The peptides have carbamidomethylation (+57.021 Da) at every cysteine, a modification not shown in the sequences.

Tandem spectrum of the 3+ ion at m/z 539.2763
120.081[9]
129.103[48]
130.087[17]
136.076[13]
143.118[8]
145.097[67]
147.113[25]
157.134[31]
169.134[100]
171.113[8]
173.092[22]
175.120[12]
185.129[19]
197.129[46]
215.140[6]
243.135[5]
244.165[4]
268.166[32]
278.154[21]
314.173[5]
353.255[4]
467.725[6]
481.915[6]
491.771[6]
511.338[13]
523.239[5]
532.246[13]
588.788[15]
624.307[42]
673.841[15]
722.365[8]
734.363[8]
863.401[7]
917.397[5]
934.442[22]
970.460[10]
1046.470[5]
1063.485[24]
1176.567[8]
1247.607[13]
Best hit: TAPVALEAENRGEMK
Chance of being right: 99%
PTMs: none; Explained intensity: 89%; Bond coverage: 10 of 14; Species: Homo sapiens; Neutral mass: 1614.807 Da; Order not fixed by the main ion series: T1-A2, N10-E13
What each peak is:
120.081[9] = unknown
129.103[48] = y1-H2O
130.087[17] = y1-NH3
136.076[13] = unknown
143.118[8] = int VA-CO
145.097[67] = a2
147.113[25] = y1
157.134[31] = int AL-CO
169.134[100] = int PV-CO
171.113[8] = int VA
173.092[22] = b2
175.120[12] = unknown
185.129[19] = int AL
197.129[46] = int PV
215.140[6] = int LE-CO
243.135[5] = int LE
244.165[4] = unknown
268.166[32] = int APV
278.154[21] = y2
314.173[5] = int ALE
353.255[4] = unknown
467.725[6] = y8^2
481.915[6] = y13^3
491.771[6] = unknown
511.338[13] = unknown
523.239[5] = y9-H2O^2
532.246[13] = y9^2
588.788[15] = y10^2
624.307[42] = y11^2
673.841[15] = y12^2
722.365[8] = y13^2
734.363[8] = y6
863.401[7] = y7
917.397[5] = unknown
934.442[22] = y8
970.460[10] = unknown
1046.470[5] = unknown
1063.485[24] = y9
1176.567[8] = y10
1247.607[13] = y11

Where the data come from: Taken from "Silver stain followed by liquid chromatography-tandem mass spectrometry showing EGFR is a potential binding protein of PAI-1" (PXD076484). Sample source (organism): Homo sapiens. The sample: strain: Panc-1; material: pancreatic ductal adenocarcinoma cells; treatment: pull-down with bait Flag-PAI-1; extract: anti-Flag immunoprecipitate. Digested with trypsin. The instrument was Q Exactive Plus, and the fragmentation method was HCD.